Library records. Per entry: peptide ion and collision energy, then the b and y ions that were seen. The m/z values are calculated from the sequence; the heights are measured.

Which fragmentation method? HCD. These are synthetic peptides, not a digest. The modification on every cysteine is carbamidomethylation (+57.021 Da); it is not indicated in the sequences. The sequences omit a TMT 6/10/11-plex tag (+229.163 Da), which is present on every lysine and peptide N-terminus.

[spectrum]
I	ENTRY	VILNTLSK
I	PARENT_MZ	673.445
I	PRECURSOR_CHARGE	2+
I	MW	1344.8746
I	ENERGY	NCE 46
  329.24 = 100% = b_1
  376.28 = 17% = y_1
  442.32 = 45% = b_2
  463.31 = 25% = y_2
  555.41 = 19% = b_3
  576.39 = 12% = y_3
  669.45 = 17% = b_4
  677.44 = 7% = y_4
  770.50 = 7% = b_5
  791.48 = 5% = y_5
  904.57 = 4% = y_6
  1017.65 = 2% = y_7

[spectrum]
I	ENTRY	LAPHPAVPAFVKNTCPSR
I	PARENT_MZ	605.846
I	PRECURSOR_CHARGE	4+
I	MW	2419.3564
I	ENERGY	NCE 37
  175.12 = 5% = y_1
  324.71 = 31% = b_4++
  343.25 = 6% = b_1
  359.20 = 4% = y_3
  373.23 = 7% = b_5++
  408.75 = 26% = b_6++
  414.29 = 36% = b_2
  458.28 = 7% = b_7++
  502.61 = 3% = y_11+++
  511.34 = 16% = b_3
  519.23 = 2% = y_4
  546.30 = 4% = y_7++
  591.66 = 2% = y_14+++
  595.83 = 5% = y_8++
  648.40 = 34% = b_4
  669.36 = 9% = y_9++
  704.88 = 9% = y_10++
  734.33 = 2% = y_6
  753.41 = 100% = y_11++
  802.94 = 15% = y_12++
  838.46 = 6% = y_13++
  886.99 = 11% = y_14++
  1091.58 = 2% = y_7
  1190.65 = 1% = y_8
  1505.81 = 2% = y_11

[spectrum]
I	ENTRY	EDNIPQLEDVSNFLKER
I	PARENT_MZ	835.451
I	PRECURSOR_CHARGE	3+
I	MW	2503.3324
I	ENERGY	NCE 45
  175.12 = 17% = y_1
  304.16 = 3% = y_2
  331.21 = 9% = y_3++
  359.21 = 13% = b_1
  461.29 = 1% = y_5++
  474.24 = 62% = b_2
  561.83 = 1% = y_7++
  588.28 = 100% = b_3
  611.36 = 5% = y_8++
  661.42 = 3% = y_3
  701.37 = 46% = b_4
  774.50 = 4% = y_4
  798.42 = 2% = b_5
  902.49 = 1% = y_13++
  921.57 = 3% = y_5
  926.48 = 9% = b_6
  1035.61 = 3% = y_6
  1122.65 = 8% = y_7
  1221.72 = 7% = y_8
  1283.63 = 1% = b_9
  1336.74 = 4% = y_9
  1465.78 = 3% = y_10
  1578.87 = 2% = y_11
  1803.98 = 2% = y_13

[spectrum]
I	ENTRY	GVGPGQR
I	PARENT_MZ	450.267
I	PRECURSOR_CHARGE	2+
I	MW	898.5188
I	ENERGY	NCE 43
  175.12 = 70% = y_1
  229.13 = 8% = y_4++
  287.19 = 25% = b_1
  386.26 = 26% = b_2
  443.28 = 100% = b_3
  457.25 = 7% = y_4
  514.27 = 13% = y_5
  597.36 = 25% = b_5
  613.34 = 7% = y_6